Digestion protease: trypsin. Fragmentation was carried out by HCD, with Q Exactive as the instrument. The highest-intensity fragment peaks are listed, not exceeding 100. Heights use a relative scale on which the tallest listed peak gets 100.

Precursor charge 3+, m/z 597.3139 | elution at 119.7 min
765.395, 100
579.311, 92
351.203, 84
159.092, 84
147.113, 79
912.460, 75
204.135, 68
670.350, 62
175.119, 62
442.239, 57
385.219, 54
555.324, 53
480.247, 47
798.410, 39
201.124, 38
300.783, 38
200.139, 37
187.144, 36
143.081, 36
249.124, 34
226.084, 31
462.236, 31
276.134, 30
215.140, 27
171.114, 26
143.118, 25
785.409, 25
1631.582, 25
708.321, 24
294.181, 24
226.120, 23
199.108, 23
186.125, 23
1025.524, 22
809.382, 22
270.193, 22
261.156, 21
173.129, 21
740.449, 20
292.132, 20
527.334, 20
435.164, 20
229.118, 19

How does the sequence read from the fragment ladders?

Taking the precursor at m/z 597.3139 with its charge of 3+, we get a neutral mass of 1788.920 Da.

y series from the C-terminal end, starting value H2O + H+ (19.018):
y1 147.113: +128.095 = K
y2 204.135: +57.022 = G
y3 351.203: +147.068 = F
y4 480.247: +129.044 = E
y5 579.311: +99.064 = V
y6 765.395: +186.084 = W
What is left from the last y ion to MH+: 1024.53 = an unread stretch

b series (read from the N-terminus; start 1.007, a proton):
b2 270.193: +269.186 = a gap, perhaps L/I + R
b3 385.219: +115.026 = D
b4 442.239: +57.020 = G
b5 555.324: +113.085 = L/I
b6 670.350: +115.026 = D
b7 798.410: +128.060 = Q
b8 912.460: +114.050 = N
b9 1025.524: +113.064 = L/I

That gives [269.186 Da]DGLDQNLWVEFGK; these steps do not settle the rest. Any L could be I.

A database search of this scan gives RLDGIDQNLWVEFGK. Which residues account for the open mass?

269.186 = RL (calculated 269.185)
The whole peptide comes to 1788.916 Da, against 1788.920 measured.

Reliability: near certain
Explained peaks:
| m/z | ion |
|---|---|
| 143.12 | GI-CO internal |
| 147.11 | y1 |
| 159.09 | imm. W |
| 171.11 | GI internal |
| 186.13 | y2-H2O |
| 201.12 | LD-CO internal |
| 204.14 | y2 |
| 229.12 | LD internal |
| 270.19 | b2 |
| 351.20 | y3 |
| 385.22 | b3 |
| 442.24 | b4 |
| 462.24 | y4-H2O |
| 480.25 | y4 |
| 527.33 | a5 |
| 555.32 | b5 |
| 579.31 | y5 |
| 670.35 | b6 |
| 765.40 | y6 |
| 798.41 | b7 |
| 912.46 | b8 |
| 1025.52 | b9 |